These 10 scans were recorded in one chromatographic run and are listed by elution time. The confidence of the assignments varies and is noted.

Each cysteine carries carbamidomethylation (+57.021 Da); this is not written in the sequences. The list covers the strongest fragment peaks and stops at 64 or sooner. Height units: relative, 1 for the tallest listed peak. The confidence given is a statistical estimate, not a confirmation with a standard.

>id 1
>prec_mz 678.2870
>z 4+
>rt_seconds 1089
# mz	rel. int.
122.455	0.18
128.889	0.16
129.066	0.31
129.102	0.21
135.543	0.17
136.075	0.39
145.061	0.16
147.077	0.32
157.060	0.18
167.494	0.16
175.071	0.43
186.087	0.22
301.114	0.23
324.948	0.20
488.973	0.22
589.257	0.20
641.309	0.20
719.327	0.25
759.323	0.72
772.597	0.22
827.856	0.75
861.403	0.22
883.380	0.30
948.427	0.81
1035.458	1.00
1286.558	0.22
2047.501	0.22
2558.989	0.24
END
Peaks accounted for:
y6+	641.309
y8+	861.403
y9+	948.427
y10+	1035.458
y16++	759.323
y17++	827.856
b2+	175.071
y18-NH3++	883.380
b2-H2O+	157.060
b4-H2O+	301.114
a2+	147.077
internal-SG	145.061
internal-GQ	186.087
imm(Y)	136.075
Best match: SSSGQSSGYSQHGSGSGHSSGYGQHGSR
How sure: 0.90
Also possible: none found
Species: Homo sapiens; Measured neutral mass: 2709.119 Da; Order not fixed by the main ion series: S3-Q11, G13-H18, G21-Y22, G23-R28

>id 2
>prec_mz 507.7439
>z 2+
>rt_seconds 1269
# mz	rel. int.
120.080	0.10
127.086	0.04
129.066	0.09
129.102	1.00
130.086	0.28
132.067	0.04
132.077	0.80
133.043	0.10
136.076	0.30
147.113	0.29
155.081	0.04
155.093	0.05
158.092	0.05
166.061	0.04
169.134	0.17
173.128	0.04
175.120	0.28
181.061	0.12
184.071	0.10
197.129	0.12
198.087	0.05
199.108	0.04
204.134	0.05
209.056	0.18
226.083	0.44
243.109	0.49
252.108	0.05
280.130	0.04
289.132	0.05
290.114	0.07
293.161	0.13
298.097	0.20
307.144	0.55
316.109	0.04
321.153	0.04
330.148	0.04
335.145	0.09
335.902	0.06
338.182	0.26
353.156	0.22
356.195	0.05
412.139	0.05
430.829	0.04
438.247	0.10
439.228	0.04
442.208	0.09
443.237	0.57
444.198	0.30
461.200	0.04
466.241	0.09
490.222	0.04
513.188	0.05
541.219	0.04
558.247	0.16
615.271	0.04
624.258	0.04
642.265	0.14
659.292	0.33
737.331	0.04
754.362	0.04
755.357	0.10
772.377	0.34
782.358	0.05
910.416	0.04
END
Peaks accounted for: none
Best match: unidentified
Measured neutral mass: 1013.473 Da

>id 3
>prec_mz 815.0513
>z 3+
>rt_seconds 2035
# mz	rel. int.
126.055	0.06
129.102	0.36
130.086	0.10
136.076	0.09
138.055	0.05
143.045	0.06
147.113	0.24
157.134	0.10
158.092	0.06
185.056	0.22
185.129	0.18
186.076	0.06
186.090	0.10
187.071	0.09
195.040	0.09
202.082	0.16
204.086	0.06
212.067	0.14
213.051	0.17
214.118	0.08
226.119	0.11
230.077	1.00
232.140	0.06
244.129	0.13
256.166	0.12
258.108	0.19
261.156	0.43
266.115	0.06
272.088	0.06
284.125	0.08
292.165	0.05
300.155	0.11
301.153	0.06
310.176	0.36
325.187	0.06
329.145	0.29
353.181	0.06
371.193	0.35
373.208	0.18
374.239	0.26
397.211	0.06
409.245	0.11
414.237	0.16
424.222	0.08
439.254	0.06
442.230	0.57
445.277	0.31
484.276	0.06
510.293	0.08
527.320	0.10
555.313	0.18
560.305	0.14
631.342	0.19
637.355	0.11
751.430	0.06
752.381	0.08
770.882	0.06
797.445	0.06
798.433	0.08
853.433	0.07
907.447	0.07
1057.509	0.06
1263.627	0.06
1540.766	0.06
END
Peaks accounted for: none
Best match: not identified
Measured neutral mass: 2442.132 Da

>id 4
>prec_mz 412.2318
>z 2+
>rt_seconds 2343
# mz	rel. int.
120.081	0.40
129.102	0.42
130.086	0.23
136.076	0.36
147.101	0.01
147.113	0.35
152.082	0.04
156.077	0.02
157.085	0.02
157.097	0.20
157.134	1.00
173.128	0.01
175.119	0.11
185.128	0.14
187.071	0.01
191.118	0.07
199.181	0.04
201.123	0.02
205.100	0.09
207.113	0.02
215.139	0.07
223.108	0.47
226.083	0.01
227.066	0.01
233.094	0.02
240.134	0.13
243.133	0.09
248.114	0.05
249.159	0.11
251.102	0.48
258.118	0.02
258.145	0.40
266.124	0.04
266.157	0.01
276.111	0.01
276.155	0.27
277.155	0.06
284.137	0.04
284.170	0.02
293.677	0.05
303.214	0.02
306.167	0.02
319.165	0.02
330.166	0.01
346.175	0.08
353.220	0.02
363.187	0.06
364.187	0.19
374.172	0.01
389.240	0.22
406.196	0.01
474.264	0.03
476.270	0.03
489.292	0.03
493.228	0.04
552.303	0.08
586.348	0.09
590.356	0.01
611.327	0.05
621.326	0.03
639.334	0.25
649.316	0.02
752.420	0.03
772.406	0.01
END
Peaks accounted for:
y1+	147.113
y2+	276.155
y3+	389.240
y4+	552.303
y5+	639.334
y6+	752.420
b2+	185.128
y1-H2O+	129.102
y1-NH3+	130.086
y2-H2O+	258.145
y5-H2O+	621.326
a2+	157.134
internal-LS-CO	173.128
internal-LS	201.123
internal-LE-CO	215.139
internal-SY-CO	223.108
internal-SY-H2O	233.094
internal-LE	243.133
internal-YL-CO	249.159
internal-SY	251.102
internal-YL	277.155
internal-LSY-H2O	346.175
internal-LSY	364.187
internal-YLE	406.196
internal-SYLE	493.228
imm(Y)	136.076
Best match: ALSYLEK
How sure: 0.95
Also possible: none found
Species: Treponema denticola; Measured neutral mass: 822.449 Da; Order not fixed by the main ion series: none

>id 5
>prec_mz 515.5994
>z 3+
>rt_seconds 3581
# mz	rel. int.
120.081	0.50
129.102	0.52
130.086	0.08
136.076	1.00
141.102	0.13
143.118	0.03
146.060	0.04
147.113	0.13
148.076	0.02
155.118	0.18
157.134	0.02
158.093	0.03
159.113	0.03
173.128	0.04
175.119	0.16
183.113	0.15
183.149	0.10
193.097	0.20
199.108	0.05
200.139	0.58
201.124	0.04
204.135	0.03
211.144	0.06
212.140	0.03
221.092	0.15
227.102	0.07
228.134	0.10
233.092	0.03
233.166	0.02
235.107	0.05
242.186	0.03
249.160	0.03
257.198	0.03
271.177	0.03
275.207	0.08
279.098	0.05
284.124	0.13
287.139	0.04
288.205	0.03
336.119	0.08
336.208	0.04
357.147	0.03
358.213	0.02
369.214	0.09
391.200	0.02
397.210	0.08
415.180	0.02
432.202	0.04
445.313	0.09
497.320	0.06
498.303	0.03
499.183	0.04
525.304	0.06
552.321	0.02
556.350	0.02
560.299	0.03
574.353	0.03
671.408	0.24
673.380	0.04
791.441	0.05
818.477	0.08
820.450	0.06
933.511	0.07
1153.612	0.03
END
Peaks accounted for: none
Best match: no reliable match
Measured neutral mass: 1543.776 Da

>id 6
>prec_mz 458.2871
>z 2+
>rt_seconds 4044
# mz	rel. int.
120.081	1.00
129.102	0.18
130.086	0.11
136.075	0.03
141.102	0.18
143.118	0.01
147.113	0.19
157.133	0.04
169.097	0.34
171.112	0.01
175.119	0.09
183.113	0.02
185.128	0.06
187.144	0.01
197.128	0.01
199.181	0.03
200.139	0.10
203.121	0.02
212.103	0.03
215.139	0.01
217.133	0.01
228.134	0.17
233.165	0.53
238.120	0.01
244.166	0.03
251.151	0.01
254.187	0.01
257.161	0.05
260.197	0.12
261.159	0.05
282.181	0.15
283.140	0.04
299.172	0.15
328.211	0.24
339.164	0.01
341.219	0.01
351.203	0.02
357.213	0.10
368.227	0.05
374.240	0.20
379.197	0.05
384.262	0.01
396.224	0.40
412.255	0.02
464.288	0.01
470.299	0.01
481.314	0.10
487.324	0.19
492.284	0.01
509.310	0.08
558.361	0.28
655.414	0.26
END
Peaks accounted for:
y1+	147.113
y2+	260.197
y3+	374.240
y4+	487.324
y4++	244.166
y5+	558.361
y6+	655.414
y6++	328.211
b2+	261.159
y1-H2O+	129.102
y1-NH3+	130.086
y3-NH3+	357.213
y4-NH3+	470.299
a2+	233.165
internal-PA-CO	141.102
internal-AI-CO	157.133
internal-PA	169.097
internal-AI	185.128
internal-IN-CO	200.139
internal-IN	228.134
internal-PAI	282.181
internal-AIN	299.172
internal-INI	341.219
internal-PAIN	396.224
internal-AINI	412.255
internal-PAINI	509.310
imm(F)	120.081
Best match: LFPAINIK
How sure: 0.95
Also possible: none found
Species: Treponema denticola; Measured neutral mass: 914.560 Da; Order not fixed by the main ion series: L1-F2

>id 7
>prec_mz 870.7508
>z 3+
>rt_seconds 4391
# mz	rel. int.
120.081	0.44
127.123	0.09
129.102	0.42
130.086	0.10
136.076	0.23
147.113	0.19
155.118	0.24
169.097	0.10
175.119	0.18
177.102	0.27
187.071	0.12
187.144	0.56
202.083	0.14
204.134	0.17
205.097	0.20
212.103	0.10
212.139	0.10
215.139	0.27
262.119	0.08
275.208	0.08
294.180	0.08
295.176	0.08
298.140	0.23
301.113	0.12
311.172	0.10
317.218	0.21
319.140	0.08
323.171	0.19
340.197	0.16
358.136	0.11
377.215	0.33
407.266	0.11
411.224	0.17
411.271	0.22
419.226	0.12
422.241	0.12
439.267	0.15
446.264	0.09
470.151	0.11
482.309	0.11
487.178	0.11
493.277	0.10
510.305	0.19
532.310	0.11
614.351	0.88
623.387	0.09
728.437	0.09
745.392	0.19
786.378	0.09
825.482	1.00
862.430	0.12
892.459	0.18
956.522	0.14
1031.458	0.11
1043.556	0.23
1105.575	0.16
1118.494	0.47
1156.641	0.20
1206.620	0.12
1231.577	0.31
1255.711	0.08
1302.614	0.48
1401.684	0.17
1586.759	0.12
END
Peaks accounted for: none
Best match: no confident match
Measured neutral mass: 2609.231 Da
Part of the spectrum fits: GFNSETGGVFMPAELGK [z=2] - y1+ 147.113, y2+ 204.134, b2+ 205.097, y3+ 317.218, b3+ 319.140, y4+ 446.264, y6+ 614.351, y7+ 745.392, y8+ 892.459, y11+ 1105.575, y12+ 1206.620

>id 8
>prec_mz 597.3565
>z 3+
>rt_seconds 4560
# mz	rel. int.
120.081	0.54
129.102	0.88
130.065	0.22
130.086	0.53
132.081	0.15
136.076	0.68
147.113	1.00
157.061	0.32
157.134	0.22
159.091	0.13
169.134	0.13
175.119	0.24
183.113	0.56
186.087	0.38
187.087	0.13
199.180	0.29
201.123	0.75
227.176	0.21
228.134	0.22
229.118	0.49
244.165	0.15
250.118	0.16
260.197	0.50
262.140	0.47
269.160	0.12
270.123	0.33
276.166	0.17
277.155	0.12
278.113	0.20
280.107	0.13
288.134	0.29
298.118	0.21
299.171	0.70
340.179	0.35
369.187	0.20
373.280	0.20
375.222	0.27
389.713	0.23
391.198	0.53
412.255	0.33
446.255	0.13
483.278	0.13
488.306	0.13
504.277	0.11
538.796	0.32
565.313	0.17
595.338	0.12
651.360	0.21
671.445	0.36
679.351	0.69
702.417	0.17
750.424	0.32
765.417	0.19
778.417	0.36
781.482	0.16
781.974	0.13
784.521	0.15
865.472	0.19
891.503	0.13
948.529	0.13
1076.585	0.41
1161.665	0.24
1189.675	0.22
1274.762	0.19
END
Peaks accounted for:
y1+	147.113
y2+	260.197
y3+	373.280
y6+	671.445
y7+	784.521
y14++	781.482
b2+	229.118
y1-H2O+	129.102
y1-NH3+	130.086
a2+	201.123
internal-LGQ	299.171
internal-PDR	369.187
internal-LGQI	412.255
internal-PDRPV	565.313
internal-PDRPVN	679.351
Best match: IDPDRPVNVLGQIIIK
How sure: 0.90
Also possible: none found
Species: Treponema denticola; Measured neutral mass: 1789.048 Da; Order not fixed by the main ion series: I1-D2, P3-V9, G11-I13

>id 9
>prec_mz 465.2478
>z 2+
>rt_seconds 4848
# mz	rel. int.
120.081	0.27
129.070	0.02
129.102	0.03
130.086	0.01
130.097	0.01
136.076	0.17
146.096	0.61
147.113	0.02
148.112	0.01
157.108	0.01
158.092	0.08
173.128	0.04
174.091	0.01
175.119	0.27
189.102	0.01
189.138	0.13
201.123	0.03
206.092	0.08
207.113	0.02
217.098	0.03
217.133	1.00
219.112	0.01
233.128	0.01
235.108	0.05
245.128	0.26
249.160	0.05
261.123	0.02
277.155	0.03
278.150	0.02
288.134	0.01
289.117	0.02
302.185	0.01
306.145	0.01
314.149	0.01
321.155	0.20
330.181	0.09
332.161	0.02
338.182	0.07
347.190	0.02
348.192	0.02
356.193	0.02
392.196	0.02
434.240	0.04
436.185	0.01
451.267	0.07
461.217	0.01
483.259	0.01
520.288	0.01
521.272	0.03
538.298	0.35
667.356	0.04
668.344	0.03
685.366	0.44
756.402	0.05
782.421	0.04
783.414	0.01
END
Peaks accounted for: none
Best match: no peptide assigned
Measured neutral mass: 928.481 Da

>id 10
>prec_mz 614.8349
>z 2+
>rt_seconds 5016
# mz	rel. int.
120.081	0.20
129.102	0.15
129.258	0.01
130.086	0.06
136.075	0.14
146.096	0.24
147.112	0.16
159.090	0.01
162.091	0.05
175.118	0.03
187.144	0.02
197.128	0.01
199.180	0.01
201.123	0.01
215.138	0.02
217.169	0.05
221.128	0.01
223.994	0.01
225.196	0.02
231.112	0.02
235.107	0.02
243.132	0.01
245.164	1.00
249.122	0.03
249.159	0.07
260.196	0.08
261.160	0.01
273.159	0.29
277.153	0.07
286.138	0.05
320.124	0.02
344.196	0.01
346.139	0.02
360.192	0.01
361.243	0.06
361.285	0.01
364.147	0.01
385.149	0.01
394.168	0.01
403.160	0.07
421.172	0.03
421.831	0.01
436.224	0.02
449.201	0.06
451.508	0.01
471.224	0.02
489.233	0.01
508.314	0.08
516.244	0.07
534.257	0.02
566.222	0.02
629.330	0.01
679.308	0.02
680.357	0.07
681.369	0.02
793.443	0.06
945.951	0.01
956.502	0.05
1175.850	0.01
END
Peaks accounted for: none
Best match: no peptide assigned
Measured neutral mass: 1227.655 Da

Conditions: The sample material stems from Treponema denticola ATCC 35405. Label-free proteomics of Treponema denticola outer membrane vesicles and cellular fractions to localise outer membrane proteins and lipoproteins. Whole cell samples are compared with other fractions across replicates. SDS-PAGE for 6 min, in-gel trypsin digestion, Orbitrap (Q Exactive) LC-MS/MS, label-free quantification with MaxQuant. The sample: strain: ATCC 35405. Proteolysis was carried out with trypsin. Recorded on Q Exactive.